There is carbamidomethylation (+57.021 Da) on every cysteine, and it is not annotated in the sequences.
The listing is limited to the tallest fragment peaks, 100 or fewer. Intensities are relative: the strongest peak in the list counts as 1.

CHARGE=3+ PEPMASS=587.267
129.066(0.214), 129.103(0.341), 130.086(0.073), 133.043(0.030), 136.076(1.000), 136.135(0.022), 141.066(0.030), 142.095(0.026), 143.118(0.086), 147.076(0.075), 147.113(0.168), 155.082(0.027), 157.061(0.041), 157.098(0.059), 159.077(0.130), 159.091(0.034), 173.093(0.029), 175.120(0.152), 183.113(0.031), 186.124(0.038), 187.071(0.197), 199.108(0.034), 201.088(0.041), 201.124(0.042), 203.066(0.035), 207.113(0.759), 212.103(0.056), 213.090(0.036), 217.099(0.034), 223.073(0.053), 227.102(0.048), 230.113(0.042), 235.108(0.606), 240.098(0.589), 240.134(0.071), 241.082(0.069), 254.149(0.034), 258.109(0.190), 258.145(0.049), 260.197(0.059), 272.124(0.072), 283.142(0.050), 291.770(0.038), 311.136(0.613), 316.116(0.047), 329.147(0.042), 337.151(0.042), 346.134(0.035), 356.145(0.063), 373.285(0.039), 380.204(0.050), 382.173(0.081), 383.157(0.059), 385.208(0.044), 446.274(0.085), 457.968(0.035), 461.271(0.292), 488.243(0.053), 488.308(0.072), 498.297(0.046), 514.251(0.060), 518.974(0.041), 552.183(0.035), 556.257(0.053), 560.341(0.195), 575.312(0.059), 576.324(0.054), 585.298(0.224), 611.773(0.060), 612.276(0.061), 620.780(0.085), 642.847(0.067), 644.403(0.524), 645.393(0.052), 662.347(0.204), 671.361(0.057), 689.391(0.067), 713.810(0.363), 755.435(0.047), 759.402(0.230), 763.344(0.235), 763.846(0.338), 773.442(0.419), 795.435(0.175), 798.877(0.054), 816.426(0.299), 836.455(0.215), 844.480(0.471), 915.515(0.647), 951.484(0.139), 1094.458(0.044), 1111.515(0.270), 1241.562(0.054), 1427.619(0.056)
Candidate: YAVGEECDFEVGKEK
Est. probability: 0.99
Modified residues: only the fixed ones | Explained intensity: 42% | Bonds covered: 11 of 14 | Organism: Mus musculus | Observed mass: 1758.779 Da | Order not shown by the fragments: G4-E5, G12-E14
Explained peaks:
* 147.113 = y1
* 461.271 = y4
* 560.341 = y5
* 689.391 = y6
* 836.455 = y7
* 951.484 = y8
* 1111.515 = y9
* 556.257 = y9++
* 620.780 = y10++
* 713.810 = y12++
* 763.344 = y13++
* 798.877 = y14++
* 235.108 = b2
* 129.103 = y1-H2O
* 130.086 = y1-NH3
* 258.145 = y2-H2O
* 671.361 = y6-H2O
* 611.773 = y10-H2O++
* 612.276 = y10-NH3++
* 217.099 = b2-H2O
* 207.113 = a2
* 316.116 = internal GEE
* 133.043 = immonium C(cam)
* 136.076 = immonium Y
* 763.846 = y13++ isotope
Likely interfering peptide: EQAAEGVDLIK (2+), giving b2 258.109, y2 260.197, b3 329.147, y4 488.308, y6 644.403, y7 773.442, y8 844.480, y9 915.515

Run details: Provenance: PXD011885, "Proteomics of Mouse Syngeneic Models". Derived from Mus musculus. Lysis in 100 mM sodium carbonate; 20,000 g pellet as membrane fraction solubilised in RIPA; FASP digestion with trypsin/LysC; nano-LC C18 EASY-Spray column on Q Exactive, label-free (LFQ). Experimental condition: strain: F9; tumor type: teratocarcinoma; extract: membrane-enriched fraction. The peptides come from proteins digested with trypsin. Acquisition details: instrument Q Exactive, fragmentation HCD.